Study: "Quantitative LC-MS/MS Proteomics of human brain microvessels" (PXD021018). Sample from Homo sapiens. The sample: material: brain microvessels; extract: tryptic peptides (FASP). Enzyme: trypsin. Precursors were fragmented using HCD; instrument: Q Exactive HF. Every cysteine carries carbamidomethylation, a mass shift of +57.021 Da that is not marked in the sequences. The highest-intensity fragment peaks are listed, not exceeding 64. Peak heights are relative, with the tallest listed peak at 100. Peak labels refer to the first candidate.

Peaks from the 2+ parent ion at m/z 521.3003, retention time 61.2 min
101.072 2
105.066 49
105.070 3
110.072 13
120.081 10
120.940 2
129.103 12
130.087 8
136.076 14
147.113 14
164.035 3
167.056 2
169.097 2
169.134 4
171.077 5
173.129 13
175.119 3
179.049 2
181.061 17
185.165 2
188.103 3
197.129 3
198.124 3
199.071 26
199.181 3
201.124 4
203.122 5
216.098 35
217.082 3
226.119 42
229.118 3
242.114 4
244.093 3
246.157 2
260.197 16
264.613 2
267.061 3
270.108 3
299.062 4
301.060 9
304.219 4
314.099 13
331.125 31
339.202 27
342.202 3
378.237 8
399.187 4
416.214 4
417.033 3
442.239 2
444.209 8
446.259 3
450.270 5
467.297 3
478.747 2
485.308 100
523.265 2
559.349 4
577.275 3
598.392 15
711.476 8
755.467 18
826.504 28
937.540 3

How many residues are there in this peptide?
9 residues long.

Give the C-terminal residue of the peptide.
The residue is lysine (K).

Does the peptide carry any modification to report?
None.

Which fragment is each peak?
ion	m/z
imm. Q	101.072
y1-H2O	129.103
y1-NH3	130.087
y1	147.113
a2	188.103
int. PQ-CO	198.124
b2-NH3	199.071
int. DI-CO	201.124
b2	216.098
int. PQ	226.119
int. DI	229.118
int. QD	244.093
y2	260.197
b3-NH3	314.099
b3	331.125
int. IPQ	339.202
int. DII	342.202
a4	416.214
b4	444.209
y4-H2O	467.297
y4	485.308
y5	598.392
y6	711.476
y7	826.504
y8-NH3	937.540

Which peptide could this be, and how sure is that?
{"SQDIIPQLK": "99%"}

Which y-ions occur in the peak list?
y1, y2, y4, y5, y6 and y7.

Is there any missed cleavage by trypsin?
There are none.

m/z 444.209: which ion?
The annotation at m/z 444.209 is b4, which stands for the first 4 residues (SQDI), charge 1+.